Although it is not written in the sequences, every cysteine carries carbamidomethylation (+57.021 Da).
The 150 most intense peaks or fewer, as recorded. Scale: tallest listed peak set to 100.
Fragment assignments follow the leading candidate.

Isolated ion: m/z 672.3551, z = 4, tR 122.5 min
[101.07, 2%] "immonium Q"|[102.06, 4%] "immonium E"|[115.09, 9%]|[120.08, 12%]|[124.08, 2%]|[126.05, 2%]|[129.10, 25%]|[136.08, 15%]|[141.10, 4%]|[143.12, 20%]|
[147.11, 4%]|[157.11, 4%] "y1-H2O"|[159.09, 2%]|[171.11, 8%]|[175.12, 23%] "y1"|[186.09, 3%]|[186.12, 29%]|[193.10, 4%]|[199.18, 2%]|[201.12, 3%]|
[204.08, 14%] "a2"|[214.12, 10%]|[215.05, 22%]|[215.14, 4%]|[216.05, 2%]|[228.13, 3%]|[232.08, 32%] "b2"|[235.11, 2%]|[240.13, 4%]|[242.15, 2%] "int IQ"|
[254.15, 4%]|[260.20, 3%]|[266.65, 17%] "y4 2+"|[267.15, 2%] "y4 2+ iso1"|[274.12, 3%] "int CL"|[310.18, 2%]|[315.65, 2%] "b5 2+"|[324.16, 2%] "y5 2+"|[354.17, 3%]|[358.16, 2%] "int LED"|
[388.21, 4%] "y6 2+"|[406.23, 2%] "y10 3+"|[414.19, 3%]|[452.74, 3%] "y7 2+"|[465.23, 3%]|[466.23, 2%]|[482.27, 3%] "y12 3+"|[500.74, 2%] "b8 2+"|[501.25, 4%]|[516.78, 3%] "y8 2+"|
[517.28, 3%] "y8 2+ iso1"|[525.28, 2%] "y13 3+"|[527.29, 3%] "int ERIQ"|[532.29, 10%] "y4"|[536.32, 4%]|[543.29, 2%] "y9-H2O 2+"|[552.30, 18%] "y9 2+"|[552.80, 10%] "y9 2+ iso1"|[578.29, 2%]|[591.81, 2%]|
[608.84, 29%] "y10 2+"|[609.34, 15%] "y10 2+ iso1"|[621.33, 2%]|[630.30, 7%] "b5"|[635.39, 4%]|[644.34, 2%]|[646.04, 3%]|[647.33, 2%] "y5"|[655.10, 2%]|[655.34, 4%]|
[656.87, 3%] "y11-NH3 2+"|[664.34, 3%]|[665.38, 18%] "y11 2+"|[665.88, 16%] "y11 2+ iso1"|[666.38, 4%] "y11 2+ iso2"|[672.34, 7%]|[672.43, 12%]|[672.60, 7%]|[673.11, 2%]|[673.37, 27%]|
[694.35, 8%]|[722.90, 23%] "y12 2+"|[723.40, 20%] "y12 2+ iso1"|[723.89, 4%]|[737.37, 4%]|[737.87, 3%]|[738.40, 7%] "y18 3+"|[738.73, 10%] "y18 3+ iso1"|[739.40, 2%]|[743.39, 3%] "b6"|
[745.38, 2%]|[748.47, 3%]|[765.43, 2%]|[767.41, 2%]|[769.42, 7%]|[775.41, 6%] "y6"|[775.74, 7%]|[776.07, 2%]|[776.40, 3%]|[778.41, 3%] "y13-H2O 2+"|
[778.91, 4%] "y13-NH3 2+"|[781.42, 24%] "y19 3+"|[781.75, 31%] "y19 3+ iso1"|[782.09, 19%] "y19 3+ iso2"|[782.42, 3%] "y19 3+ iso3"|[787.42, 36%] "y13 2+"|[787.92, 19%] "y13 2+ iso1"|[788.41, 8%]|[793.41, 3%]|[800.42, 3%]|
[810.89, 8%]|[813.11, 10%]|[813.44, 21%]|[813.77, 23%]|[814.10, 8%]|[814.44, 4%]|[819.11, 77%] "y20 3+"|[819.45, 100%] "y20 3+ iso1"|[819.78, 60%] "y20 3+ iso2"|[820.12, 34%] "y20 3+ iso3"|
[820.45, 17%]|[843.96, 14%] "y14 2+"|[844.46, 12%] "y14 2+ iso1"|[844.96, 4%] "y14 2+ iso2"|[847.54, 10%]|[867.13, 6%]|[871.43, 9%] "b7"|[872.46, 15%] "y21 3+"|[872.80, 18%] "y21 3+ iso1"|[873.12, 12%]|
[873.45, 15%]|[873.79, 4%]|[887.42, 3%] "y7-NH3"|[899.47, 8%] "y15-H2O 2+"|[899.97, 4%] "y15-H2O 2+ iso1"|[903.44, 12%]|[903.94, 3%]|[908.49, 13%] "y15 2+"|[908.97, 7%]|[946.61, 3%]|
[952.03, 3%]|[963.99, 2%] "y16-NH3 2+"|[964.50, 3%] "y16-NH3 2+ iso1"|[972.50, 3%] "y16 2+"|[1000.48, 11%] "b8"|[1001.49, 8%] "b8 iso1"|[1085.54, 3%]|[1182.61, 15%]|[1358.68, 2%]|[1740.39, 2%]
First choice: ACLERIQELEDLLAKEKDNSRR
Certainty: near certain, 99%
Modified residues: only the fixed ones
Chemical formula: C111H192N36O39S
Theoretical neutral mass: 2685.3868 Da
Error: +1.7 ppm
Intensity explained: 61%
Bonds covered: 19 of 21
Species: Homo sapiens
Measured neutral mass: 2685.391 Da
Residues whose order the peaks leave open: N19-R21

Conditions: The specimen is from Homo sapiens. Sample details: material: peripheral blood mononuclear cells; treatment: inflammatory stimulation plus dexamethasone; extract: nuclear proteins; method: Q Exactive LC-MS/MS. The protease here was trypsin. Acquired with HCD fragmentation.